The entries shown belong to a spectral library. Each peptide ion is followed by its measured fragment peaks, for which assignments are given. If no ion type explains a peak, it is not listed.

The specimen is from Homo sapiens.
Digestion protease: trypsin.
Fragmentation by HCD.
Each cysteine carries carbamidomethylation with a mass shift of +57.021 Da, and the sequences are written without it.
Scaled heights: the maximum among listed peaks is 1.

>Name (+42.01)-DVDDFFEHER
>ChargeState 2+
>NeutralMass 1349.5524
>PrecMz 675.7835
m/z:120.081 | relInt:0.23 | label:immonium F
m/z:175.119 | relInt:0.27 | label:y1
m/z:215.102 | relInt:0.12 | label:internal VD
m/z:229.118 | relInt:0.14 | label:a2
m/z:239.101 | relInt:0.05 | label:b2-H2O
m/z:257.113 | relInt:0.67 | label:b2
m/z:304.161 | relInt:0.24 | label:y2
m/z:330.129 | relInt:0.20 | label:internal VDD
m/z:354.127 | relInt:0.06 | label:b3-H2O
m/z:359.166 | relInt:0.08 | label:y5++
m/z:372.140 | relInt:0.23 | label:b3
m/z:424.192 | relInt:0.09 | label:y3-NH3
m/z:432.702 | relInt:0.28 | label:y6++
m/z:441.220 | relInt:0.56 | label:y3
m/z:469.155 | relInt:0.12 | label:b4-H2O
m/z:487.166 | relInt:0.41 | label:b4
m/z:490.218 | relInt:0.26 | label:y7++
m/z:547.729 | relInt:0.27 | label:y8++
m/z:570.263 | relInt:0.62 | label:y4
m/z:597.263 | relInt:0.10 | label:y9++
m/z:606.236 | relInt:0.06 | label:a5
m/z:634.229 | relInt:0.12 | label:b5
m/z:666.777 | relInt:0.17 | label:p-H2O++
m/z:717.330 | relInt:1.00 | label:y5
m/z:864.398 | relInt:0.54 | label:y6
m/z:979.425 | relInt:0.51 | label:y7
m/z:1094.452 | relInt:0.73 | label:y8
Probability: 0.99

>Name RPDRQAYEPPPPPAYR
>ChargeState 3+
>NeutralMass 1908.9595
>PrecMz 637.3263
m/z:136.076 | relInt:0.20 | label:immonium Y
m/z:175.119 | relInt:0.22 | label:y1
m/z:195.114 | relInt:0.07 | label:internal PP
m/z:254.161 | relInt:0.07 | label:b2
m/z:350.691 | relInt:0.07 | label:y6++
m/z:369.188 | relInt:0.17 | label:b3
m/z:399.220 | relInt:0.09 | label:y7++
m/z:444.230 | relInt:0.06 | label:b7++
m/z:447.747 | relInt:0.20 | label:y8++
m/z:508.750 | relInt:1.00 | label:b8++
m/z:557.275 | relInt:0.24 | label:b9++
m/z:603.323 | relInt:0.16 | label:y5
m/z:605.800 | relInt:0.08 | label:b10++
m/z:631.324 | relInt:0.05 | label:p-H2O+++
m/z:631.652 | relInt:0.22 | label:p-NH3+++
m/z:654.330 | relInt:0.08 | label:b11++
m/z:700.380 | relInt:0.35 | label:y6
m/z:707.360 | relInt:0.07 | label:b6-NH3
m/z:771.398 | relInt:0.07 | label:y13++
m/z:797.437 | relInt:0.29 | label:y7
m/z:868.442 | relInt:0.05 | label:b15++
m/z:877.456 | relInt:0.06 | label:y8-NH3
m/z:894.484 | relInt:0.80 | label:y8
m/z:999.473 | relInt:0.14 | label:b8-NH3
Probability: 0.99

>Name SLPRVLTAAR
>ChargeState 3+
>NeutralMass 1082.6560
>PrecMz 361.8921
m/z:158.092 | relInt:0.02 | label:y1-NH3
m/z:173.128 | relInt:0.43 | label:a2
m/z:175.119 | relInt:0.07 | label:y1
m/z:201.123 | relInt:0.05 | label:b2
m/z:254.161 | relInt:0.03 | label:internal PR
m/z:317.192 | relInt:0.03 | label:y3
m/z:353.227 | relInt:0.01 | label:internal PRV
m/z:385.236 | relInt:0.02 | label:y7-NH3++
m/z:393.751 | relInt:0.01 | label:y7++
m/z:418.240 | relInt:0.05 | label:y4
m/z:433.272 | relInt:0.02 | label:y8-H2O++
m/z:433.765 | relInt:0.05 | label:y8-NH3++
m/z:442.276 | relInt:1.00 | label:y8++
m/z:466.313 | relInt:0.02 | label:internal LPRV
m/z:531.325 | relInt:0.03 | label:y5
m/z:630.392 | relInt:0.06 | label:y6
m/z:638.396 | relInt:0.02 | label:internal PRVLTA
m/z:769.469 | relInt:0.02 | label:y7-NH3
Probability: 0.99